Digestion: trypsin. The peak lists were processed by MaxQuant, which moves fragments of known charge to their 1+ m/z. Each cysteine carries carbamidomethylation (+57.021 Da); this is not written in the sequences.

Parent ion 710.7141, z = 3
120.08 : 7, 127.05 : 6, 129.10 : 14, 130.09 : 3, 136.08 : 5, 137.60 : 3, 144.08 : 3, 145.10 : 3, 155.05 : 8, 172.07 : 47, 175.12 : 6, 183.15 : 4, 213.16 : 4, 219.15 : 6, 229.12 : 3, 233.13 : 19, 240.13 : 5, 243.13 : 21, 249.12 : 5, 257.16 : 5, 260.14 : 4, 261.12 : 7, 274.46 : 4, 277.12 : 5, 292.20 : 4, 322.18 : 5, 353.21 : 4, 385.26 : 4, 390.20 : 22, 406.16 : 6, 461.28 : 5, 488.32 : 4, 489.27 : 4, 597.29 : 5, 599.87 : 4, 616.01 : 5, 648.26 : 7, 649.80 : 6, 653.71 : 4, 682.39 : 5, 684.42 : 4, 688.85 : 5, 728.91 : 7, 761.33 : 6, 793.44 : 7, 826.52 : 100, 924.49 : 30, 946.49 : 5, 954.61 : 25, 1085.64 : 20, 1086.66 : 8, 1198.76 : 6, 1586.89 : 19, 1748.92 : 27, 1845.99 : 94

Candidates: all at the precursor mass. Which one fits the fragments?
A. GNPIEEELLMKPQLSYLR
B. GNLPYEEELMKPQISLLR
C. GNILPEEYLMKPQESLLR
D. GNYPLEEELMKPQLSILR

Final answer: B, GNLPYEEELMKPQISLLR. Per candidate, the matched b and y ions number 3 for A, 12 for B, 4 for C and 10 for D.

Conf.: 0.99
Marked peaks: 826.52 -> y7, 1845.99 -> y15, 172.07 -> b2, 1748.92 -> y14, 954.61 -> y8, 243.13 -> int EL, 1085.64 -> y9, 233.13 -> int PY-CO, 155.05 -> b2-NH3, 793.44 -> y13++, 261.12 -> int PY, 728.91 -> y12++, 1198.76 -> y10, 175.12 -> y1, 257.16 -> a3, 136.08 -> imm(Y), 488.32 -> y4, 292.20 -> y5-H2O++, 599.87 -> y10++, 260.14 -> int MK, 144.08 -> a2